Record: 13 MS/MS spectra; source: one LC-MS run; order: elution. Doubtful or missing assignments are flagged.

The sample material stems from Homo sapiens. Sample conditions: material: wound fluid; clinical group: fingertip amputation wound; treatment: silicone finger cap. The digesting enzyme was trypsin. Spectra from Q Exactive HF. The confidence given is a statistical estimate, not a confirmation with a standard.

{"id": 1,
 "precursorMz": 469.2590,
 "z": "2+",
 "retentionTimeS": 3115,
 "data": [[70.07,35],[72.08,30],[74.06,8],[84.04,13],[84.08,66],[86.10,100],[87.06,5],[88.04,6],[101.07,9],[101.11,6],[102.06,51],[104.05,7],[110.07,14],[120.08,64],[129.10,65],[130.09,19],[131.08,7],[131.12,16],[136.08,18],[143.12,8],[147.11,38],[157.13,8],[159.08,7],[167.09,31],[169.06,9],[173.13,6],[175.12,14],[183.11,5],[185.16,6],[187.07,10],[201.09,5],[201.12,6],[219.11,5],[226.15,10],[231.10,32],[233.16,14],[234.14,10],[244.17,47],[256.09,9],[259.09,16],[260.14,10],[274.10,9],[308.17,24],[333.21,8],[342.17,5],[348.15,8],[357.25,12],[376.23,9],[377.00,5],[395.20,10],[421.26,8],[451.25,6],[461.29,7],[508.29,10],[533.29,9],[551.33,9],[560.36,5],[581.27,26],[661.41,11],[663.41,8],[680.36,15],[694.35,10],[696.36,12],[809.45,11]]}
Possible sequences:
1) SLGEH[Carbamidomethyl]LPK (confidence 65%)
Labelled peaks: 70.07 is immonium P | 84.04 is immonium E-H2O | 84.08 is immonium K-NH3 | 86.10 is immonium L/I | 101.11 is immonium K | 102.06 is immonium E | 110.07 is immonium H | 129.10 is y_1-H2O | 130.09 is y_1-NH3 | 147.11 is y_1 | 173.13 is a_2 | 183.11 is b_2-H2O | 201.12 is b_2 | 226.15 is y_2-H2O | 244.17 is y_2 | 357.25 is y_3 | 551.33 is y_4 | 581.27 is b_5 | 694.35 is b_6

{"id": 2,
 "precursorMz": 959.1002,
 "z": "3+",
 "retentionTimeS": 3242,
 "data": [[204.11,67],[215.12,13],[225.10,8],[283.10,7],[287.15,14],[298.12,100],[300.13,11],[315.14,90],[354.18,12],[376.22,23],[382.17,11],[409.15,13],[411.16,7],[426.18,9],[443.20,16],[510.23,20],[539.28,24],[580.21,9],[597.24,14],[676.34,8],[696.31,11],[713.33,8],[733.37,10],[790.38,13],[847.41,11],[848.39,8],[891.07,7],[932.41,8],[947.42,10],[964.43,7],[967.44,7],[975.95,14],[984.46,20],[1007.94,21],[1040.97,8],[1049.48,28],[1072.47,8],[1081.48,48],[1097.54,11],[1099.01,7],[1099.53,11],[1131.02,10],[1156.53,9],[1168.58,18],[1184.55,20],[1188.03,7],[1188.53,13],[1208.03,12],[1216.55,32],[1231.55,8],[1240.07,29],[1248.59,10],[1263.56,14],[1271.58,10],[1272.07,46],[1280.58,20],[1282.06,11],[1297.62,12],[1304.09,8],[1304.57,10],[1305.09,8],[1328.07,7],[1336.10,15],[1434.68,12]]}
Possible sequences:
1) WQEGNVFSC[Carbamidomethyl]SVM[Oxidation]HEALH[Carbamidomethyl]NHYTQK (confidence 60%)
2) WQEGNVFSC[Carbamidomethyl]SVM[Oxidation]HEALHNH[Carbamidomethyl]YTQK (confidence 15%)
The fragments leave the site open.
Labelled peaks for the first candidate: 287.15 is a_2 | 298.12 is b_2-NH3 | 315.14 is b_2 | 376.22 is y_3 | 426.18 is b_3-H2O | 539.28 is y_4 | 597.24 is b_5-H2O | 676.34 is y_5 | 696.31 is b_6-H2O | 790.38 is y_6 | 964.43 is y_15++ | 967.44 is y_7-NH3 | 975.95 is y_16-CH4SO++ | 984.46 is y_7 | 1007.94 is y_16++ | 1049.48 is y_17-CH4SO++ | 1072.47 is y_17-H2O++ | 1081.48 is y_17++ | 1097.54 is y_8 | 1099.01 is y_18-CH4SO++ | 1131.02 is y_18++ | 1168.58 is y_9 | 1188.03 is y_19++ | 1188.53 is y_19++ isotope | 1208.03 is y_20-NH3++ | 1216.55 is y_20++ | 1272.07 is y_21-H2O++ | 1280.58 is y_10-NH3 | 1297.62 is y_10 | 1336.10 is y_22-H2O++ | 1434.68 is y_11

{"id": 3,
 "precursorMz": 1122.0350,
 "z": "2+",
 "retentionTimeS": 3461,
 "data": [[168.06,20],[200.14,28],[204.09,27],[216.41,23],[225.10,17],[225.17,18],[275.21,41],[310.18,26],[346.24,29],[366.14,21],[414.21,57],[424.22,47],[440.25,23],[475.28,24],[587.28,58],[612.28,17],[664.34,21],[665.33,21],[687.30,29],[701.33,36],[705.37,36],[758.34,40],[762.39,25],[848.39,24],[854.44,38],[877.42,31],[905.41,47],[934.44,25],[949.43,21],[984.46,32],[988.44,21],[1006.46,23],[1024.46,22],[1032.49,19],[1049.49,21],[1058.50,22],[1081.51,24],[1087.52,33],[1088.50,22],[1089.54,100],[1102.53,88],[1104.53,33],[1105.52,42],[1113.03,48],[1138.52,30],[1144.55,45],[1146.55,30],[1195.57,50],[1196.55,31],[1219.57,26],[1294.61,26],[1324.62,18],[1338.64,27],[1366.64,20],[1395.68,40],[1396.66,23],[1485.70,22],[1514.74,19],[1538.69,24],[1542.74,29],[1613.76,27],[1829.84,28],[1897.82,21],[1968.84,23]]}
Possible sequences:
1) LYHSE[Carbamidomethyl]AFTVNFGDTEEAKK (confidence 55%)
2) LYHSEAFTVNFGD[Carbamidomethyl]TEEAKK (confidence 5%)
The fragments leave the site open.
Labelled peaks for the first candidate: 275.21 is y_2 | 346.24 is y_3 | 414.21 is b_3 | 475.28 is y_4 | 687.30 is b_5 | 705.37 is y_6 | 758.34 is b_6 | 877.42 is y_8 | 905.41 is b_7 | 988.44 is b_8-H2O | 1006.46 is b_8 | 1087.52 is b_9-H2O | 1105.52 is b_9 | 1113.03 is parent-H2O++ | 1138.52 is y_10 | 1219.57 is b_10 | 1338.64 is y_12 | 1366.64 is b_11 | 1485.70 is y_13 | 1538.69 is b_13 | 1829.84 is y_16 | 1897.82 is b_16 | 1968.84 is b_17

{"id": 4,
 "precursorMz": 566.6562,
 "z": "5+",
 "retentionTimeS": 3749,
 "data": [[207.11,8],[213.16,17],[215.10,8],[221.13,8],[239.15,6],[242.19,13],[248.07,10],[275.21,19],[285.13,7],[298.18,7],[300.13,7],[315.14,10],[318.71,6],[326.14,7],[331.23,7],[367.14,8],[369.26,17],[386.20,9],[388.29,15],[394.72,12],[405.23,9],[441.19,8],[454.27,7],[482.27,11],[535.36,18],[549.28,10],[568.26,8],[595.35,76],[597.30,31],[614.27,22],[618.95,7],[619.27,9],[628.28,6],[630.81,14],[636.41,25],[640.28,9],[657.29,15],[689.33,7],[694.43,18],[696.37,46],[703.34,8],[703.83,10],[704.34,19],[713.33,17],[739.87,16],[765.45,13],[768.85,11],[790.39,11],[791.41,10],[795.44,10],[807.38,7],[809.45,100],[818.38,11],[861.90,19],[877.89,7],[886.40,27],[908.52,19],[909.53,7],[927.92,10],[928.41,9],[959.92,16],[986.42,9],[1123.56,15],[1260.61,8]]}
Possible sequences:
1) WQQGNVFSC[Carbamidomethyl]SVMHEALHNHYT[Formyl]QK (confidence 30%)
2) WQQGNVFSC[Carbamidomethyl]SVMHEALHNHYTQK[Formyl] (confidence 5%)
The fragments leave the site open.
Labelled peaks for the first candidate: 315.14 is b_2 | 386.20 is y_3-H2O | 614.27 is b_5 | 628.28 is y_15+++ | 657.29 is y_16+++ | 703.34 is y_11++ | 703.83 is y_11++ isotope | 704.34 is y_5 | 713.33 is b_6 | 768.85 is y_12++ | 818.38 is y_6 | 861.90 is y_14++

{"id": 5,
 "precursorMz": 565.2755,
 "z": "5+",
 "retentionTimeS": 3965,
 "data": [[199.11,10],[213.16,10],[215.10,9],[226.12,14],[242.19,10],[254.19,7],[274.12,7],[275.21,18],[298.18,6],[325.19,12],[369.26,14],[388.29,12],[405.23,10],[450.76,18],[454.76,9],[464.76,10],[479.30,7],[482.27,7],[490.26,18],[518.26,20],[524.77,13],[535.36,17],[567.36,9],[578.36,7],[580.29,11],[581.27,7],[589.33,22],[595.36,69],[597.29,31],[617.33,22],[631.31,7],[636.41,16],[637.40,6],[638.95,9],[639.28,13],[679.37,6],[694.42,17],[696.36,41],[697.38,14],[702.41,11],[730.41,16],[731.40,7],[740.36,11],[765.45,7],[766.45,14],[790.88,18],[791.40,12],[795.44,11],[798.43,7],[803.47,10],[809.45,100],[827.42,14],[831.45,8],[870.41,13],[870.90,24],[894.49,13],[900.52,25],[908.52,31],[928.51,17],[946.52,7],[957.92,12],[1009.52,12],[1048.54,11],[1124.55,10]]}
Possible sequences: no reliable match

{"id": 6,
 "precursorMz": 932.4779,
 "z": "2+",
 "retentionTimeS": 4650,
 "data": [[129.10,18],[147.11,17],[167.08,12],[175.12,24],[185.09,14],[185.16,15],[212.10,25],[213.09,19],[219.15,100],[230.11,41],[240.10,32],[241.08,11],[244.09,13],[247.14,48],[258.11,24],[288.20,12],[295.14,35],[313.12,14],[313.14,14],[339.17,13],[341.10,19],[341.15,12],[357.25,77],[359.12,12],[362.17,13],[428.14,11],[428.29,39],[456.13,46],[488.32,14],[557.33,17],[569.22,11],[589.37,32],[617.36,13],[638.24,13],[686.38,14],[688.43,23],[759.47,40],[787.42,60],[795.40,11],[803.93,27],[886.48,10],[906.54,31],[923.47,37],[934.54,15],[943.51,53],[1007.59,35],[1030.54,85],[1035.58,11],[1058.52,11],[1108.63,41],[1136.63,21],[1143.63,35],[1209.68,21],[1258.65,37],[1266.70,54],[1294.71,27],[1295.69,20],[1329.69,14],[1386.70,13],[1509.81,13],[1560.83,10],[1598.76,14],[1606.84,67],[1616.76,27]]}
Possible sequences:
1) QEPS[Formyl]QGTTTFAVTSILR (confidence 90%)
Formula: C80H130N22O29; Mass error: +2.1 ppm; Intensity explained: 35%
Labelled peaks: 175.12 is y_1 | 230.11 is a_2 | 240.10 is b_2-H2O | 241.08 is b_2-NH3 | 258.11 is b_2 | 288.20 is y_2 | 341.15 is PS[Formyl]Q internal | 488.32 is y_4 | 589.37 is y_5 | 638.24 is b_6-NH3 | 688.43 is y_6 | 759.47 is y_7 | 795.40 is y_15-NH3++ | 803.93 is y_15++ | 906.54 is y_8 | 923.47 is parent-H2O++ | 1007.59 is y_9 | 1108.63 is y_10 | 1209.68 is y_11 | 1266.70 is y_12 | 1606.84 is y_15

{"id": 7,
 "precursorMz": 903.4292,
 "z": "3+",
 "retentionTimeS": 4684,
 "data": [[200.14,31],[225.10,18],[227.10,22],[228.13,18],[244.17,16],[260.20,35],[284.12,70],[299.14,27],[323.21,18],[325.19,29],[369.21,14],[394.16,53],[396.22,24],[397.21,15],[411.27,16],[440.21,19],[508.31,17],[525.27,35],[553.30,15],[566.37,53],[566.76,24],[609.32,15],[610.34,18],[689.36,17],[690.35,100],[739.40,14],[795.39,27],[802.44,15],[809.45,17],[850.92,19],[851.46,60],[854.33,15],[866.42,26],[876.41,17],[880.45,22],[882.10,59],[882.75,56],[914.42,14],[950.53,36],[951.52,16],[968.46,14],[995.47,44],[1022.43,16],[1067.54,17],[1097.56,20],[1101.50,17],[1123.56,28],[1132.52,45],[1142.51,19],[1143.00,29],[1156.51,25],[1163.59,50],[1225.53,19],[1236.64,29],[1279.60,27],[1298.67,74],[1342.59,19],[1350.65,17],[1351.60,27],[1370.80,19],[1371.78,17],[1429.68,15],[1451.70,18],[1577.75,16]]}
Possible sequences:
1) [Acetyl]-LVRPEVDVM[Oxidation]C[Carbamidomethyl]TAFHDNEETFLK (confidence 70%)
Labelled peaks: 260.20 is y_2 | 411.27 is b_3 | 508.31 is y_4 | 566.76 is y_9++ | 851.46 is b_7 | 880.45 is y_7 | 882.10 is parent-CH4SO+++ | 950.53 is b_8 | 995.47 is y_8 | 1097.56 is b_9 | 1132.52 is y_9 | 1142.51 is b_19-H2O++ | 1143.00 is b_19-NH3++ | 1279.60 is y_10 | 1350.65 is y_11 | 1429.68 is b_12 | 1451.70 is y_12

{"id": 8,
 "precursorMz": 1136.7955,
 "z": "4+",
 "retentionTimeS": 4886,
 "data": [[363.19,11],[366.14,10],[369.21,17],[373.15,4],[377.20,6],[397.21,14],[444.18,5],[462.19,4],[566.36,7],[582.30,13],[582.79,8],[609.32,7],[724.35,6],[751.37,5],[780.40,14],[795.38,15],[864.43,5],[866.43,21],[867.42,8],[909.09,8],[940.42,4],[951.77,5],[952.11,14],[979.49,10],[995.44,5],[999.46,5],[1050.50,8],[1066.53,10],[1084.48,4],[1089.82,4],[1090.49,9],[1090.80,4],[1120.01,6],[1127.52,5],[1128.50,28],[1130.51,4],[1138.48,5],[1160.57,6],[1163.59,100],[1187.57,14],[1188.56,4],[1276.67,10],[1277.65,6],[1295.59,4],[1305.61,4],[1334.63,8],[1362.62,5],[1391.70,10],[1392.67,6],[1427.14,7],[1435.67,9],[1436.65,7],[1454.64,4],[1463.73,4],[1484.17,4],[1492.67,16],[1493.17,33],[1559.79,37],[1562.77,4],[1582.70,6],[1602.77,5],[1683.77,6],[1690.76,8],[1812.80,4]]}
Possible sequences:
1) LKEC[Carbamidomethyl]C[Carbamidomethyl]EKPLLEK[Trimethyl]SHC[Carbamidomethyl]IAEVENDEMPADLPSLAADFVESK (confidence 10%)
2) LK[Trimethyl]EC[Carbamidomethyl]C[Carbamidomethyl]EKPLLEKSHC[Carbamidomethyl]IAEVENDEMPADLPSLAADFVESK (confidence 10%)
3) LKEC[Carbamidomethyl]C[Carbamidomethyl]EK[Trimethyl]PLLEKSHC[Carbamidomethyl]IAEVENDEMPADLPSLAADFVESK (confidence 10%)
The fragments leave the site open.
Labelled peaks for the first candidate: 363.19 is y_3 | 369.21 is PSLA internal | 397.21 is PADL internal | 582.30 is y_11++ | 609.32 is y_5 | 724.35 is y_6 | 780.40 is y_15++ | 795.38 is y_7 | 866.43 is y_8 | 909.09 is b_22+++ | 952.11 is b_23+++ | 979.49 is y_9 | 1066.53 is y_10 | 1130.51 is y_21-NH3++ | 1163.59 is y_11 | 1276.67 is y_12 | 1295.59 is y_24++ | 1305.61 is b_21++ | 1391.70 is y_13 | 1435.67 is y_26-NH3++ | 1484.17 is b_24-H2O++ | 1493.17 is b_24++ | 1559.79 is y_15

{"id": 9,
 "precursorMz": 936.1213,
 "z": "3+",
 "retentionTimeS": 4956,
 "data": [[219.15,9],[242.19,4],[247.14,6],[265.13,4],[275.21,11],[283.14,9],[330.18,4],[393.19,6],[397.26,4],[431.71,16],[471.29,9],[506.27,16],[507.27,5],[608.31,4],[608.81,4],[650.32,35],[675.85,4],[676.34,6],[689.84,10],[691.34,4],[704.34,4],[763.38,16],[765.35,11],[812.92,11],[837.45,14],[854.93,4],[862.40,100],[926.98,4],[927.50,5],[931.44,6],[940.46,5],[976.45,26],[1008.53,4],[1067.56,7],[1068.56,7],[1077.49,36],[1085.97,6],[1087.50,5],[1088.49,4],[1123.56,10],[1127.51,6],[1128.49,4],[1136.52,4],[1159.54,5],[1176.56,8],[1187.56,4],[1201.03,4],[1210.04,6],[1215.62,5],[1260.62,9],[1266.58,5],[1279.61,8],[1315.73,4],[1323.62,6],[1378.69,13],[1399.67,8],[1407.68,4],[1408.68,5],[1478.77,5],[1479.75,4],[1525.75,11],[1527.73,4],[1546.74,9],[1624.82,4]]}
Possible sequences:
1) [Formyl]-LVRPEVDVMC[Carbamidomethyl]TAFHDNEETFLKK (confidence 70%)
Labelled peaks: 275.21 is y_2 | 397.26 is b_3 | 691.34 is b_12-H2O++ | 704.34 is y_11++ | 837.45 is b_7 | 976.45 is y_16-H2O++ | 1008.53 is y_8 | 1067.56 is b_9 | 1068.56 is b_9 isotope | 1085.97 is b_18++ | 1123.56 is y_9 | 1127.51 is b_19-H2O++ | 1201.03 is b_20-H2O++ | 1210.04 is b_20++ | 1260.62 is y_10 | 1266.58 is b_21++ | 1399.67 is b_12 | 1407.68 is y_11 | 1408.68 is y_11 isotope | 1546.74 is b_13

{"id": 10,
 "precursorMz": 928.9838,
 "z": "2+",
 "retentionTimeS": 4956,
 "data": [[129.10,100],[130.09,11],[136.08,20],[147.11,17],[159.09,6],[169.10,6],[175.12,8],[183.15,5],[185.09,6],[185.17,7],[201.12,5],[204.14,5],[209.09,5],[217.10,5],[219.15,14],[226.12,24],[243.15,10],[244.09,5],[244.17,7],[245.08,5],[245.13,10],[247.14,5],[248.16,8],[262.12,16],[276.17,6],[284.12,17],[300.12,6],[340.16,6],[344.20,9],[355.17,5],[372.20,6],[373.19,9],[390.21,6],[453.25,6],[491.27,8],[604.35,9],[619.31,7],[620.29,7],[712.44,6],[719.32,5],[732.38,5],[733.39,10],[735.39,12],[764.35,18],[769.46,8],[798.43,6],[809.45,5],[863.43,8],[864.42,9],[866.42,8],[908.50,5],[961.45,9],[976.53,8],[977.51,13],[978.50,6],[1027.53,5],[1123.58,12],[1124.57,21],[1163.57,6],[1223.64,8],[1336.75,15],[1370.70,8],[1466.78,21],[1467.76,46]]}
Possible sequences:
1) FNKPFVFLMIEQ[Deamidated]NTK (confidence 60%)
2) FNKPFVFLMIEQN[Deamidated]TK (confidence 30%)
The fragments leave the site open.
Labelled peaks for the first candidate: 129.10 is y_1-H2O | 130.09 is y_1-NH3 | 147.11 is y_1 | 248.16 is y_2 | 262.12 is b_2 | 344.20 is y_3-H2O | 372.20 is b_3-H2O | 373.19 is b_3-NH3 | 390.21 is b_3 | 491.27 is PFVF internal | 604.35 is PFVFL internal | 620.29 is y_5 | 735.39 is PFVFLM internal | 798.43 is y_13++ | 864.42 is y_7 | 976.53 is b_8-NH3 | 977.51 is y_8 | 1124.57 is y_9 | 1223.64 is y_10 | 1370.70 is y_11 | 1467.76 is y_12

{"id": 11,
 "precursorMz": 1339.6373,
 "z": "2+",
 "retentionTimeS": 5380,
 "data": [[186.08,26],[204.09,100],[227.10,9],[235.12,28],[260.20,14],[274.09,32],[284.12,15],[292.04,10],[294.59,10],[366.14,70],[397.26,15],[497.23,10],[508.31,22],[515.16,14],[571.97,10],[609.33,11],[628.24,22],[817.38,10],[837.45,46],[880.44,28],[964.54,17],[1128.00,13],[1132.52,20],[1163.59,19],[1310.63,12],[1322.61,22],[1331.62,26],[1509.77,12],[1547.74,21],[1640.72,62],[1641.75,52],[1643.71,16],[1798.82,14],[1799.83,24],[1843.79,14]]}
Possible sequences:
1) [Formyl]-LVRPEVDVMC[Carbamidomethyl]TAFHDNEETFLK (confidence 35%)
Labelled peaks: 260.20 is y_2 | 397.26 is b_3 | 508.31 is y_4 | 837.45 is b_7 | 880.44 is y_7 | 1128.00 is b_19-NH3++ | 1132.52 is y_9 | 1310.63 is b_11-H2O | 1798.82 is b_15 | 1799.83 is b_15 isotope

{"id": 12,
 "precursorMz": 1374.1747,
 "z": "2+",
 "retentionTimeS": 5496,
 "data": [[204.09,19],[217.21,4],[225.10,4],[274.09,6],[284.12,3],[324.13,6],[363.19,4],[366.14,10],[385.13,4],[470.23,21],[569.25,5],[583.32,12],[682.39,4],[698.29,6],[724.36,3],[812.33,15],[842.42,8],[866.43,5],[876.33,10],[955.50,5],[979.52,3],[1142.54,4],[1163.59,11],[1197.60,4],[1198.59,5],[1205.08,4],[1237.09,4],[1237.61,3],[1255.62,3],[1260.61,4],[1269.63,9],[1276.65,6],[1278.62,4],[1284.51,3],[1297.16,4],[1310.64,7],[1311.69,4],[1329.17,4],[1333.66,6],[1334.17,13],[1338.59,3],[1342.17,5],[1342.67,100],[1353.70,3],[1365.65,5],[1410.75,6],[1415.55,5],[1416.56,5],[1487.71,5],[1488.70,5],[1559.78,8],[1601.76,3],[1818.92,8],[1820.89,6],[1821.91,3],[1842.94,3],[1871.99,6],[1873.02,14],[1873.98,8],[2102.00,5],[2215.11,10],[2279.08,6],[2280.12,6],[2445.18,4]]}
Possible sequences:
1) RM[Oxidation]PC[Carbamidomethyl]AEDYLSVVLNQLC[Carbamidomethyl]VLH[Carbamidomethyl]EK (confidence 25%)
2) RM[Oxidation]PC[Carbamidomethyl]AEDYLSVVLNQLC[Carbamidomethyl]VLHE[Carbamidomethyl]K (confidence 15%)
The fragments leave the site open.
Labelled peaks for the first candidate: 470.23 is y_3 | 583.32 is y_4 | 682.39 is y_5 | 812.33 is b_7-CH4SO | 842.42 is y_6 | 876.33 is b_7 | 955.50 is y_7 | 1197.60 is y_9 | 1338.59 is b_11 | 1342.17 is parent-CH4SO++ | 1365.65 is parent-NH3++ | 1871.99 is y_15

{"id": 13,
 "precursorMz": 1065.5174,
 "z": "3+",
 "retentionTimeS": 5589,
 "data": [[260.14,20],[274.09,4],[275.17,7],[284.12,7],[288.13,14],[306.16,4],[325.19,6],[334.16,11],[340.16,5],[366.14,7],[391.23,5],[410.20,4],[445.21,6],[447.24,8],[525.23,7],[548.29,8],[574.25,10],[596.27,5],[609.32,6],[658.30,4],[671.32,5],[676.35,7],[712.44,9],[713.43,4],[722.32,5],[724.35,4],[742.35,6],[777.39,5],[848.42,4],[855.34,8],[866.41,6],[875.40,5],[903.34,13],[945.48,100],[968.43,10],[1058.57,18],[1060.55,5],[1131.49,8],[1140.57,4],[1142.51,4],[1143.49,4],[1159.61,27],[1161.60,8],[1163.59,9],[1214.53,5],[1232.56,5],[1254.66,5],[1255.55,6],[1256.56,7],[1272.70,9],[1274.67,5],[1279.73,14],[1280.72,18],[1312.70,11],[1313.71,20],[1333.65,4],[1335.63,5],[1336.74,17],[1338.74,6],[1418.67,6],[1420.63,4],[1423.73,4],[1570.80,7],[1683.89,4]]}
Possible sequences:
1) [Delta:H(2)C(2)]-NFPPSQDASGDLYTTSSQLTLPATQC[Carbamidomethyl]LAGK (confidence 35%)
Labelled peaks: 260.14 is a_2 | 275.17 is y_3 | 288.13 is b_2 | 410.20 is PPSQ internal | 525.23 is PPSQD internal | 548.29 is y_5 | 596.27 is PPSQDA internal | 671.32 is PATQC[Carbamidomethyl]L internal | 676.35 is y_6 | 777.39 is y_7 | 848.42 is y_8 | 945.48 is y_9 | 1058.57 is y_10 | 1159.61 is y_11 | 1255.55 is b_12 | 1256.56 is b_12 isotope | 1272.70 is y_12